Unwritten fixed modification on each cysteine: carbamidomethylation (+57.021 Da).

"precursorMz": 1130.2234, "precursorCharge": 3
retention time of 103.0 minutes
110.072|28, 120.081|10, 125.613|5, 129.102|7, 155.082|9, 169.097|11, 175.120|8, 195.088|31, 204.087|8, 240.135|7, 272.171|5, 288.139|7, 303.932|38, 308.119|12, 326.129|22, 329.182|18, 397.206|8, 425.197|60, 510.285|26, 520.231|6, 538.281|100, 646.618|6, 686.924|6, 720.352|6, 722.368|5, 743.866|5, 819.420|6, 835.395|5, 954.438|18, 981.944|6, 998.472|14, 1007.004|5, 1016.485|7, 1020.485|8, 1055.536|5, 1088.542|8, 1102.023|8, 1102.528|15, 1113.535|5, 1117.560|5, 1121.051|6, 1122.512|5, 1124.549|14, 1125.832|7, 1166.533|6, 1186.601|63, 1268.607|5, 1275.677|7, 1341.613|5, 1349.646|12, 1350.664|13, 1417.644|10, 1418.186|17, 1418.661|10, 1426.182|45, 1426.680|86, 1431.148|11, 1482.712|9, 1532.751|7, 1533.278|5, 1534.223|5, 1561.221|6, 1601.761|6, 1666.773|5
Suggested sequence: HGMVIPSMYNNLGLFIN[Deamidated]HYPNGVVTVNCAR
Reliability: 0.75
Alternatives: HGMVIPSMYNN[Deamidated]LGLFINHYPNGVVTVNCAR, 0.10; HGMVIPSMYN[Deamidated]NLGLFINHYPNGVVTVNCAR, 0.10
Positional isomers that this scan does not fully resolve.
Organism: Mus musculus
Explained peaks (top candidate): y1 at 175.12, y4 at 520.23, y6 at 720.35, y7 at 819.42, y11 at 1186.60, y12 at 1349.65, y13++ at 743.87, y14 at 1601.76, y22++ at 1268.61, y25++ at 1426.18, y26++ at 1482.71, b2 at 195.09, b3 at 326.13, b4 at 425.20, b5 at 538.28, b7 at 722.37, b9 at 1016.49, b18++ at 1020.49, b19++ at 1102.02, y20-H2O++ at 1121.05, b3-H2O at 308.12, b8-H2O at 835.40, b9-H2O at 998.47, b26-NH3++ at 1426.68, a4 at 397.21, a5 at 510.29, precursor-NH3+++ at 1124.55, internal-GMV at 288.14, H immonium at 110.07, F immonium at 120.08, b19++ isotope at 1102.53

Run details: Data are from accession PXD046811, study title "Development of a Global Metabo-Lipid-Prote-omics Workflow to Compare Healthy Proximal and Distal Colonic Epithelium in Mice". The sample under study is from Mus musculus. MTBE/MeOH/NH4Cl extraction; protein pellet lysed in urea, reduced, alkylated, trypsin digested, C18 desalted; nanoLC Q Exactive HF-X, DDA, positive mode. Recorded for this sample: genotype: wild type; health: healthy. Proteolysis was carried out with trypsin. Data were collected with HCD fragmentation on Q Exactive HF-X.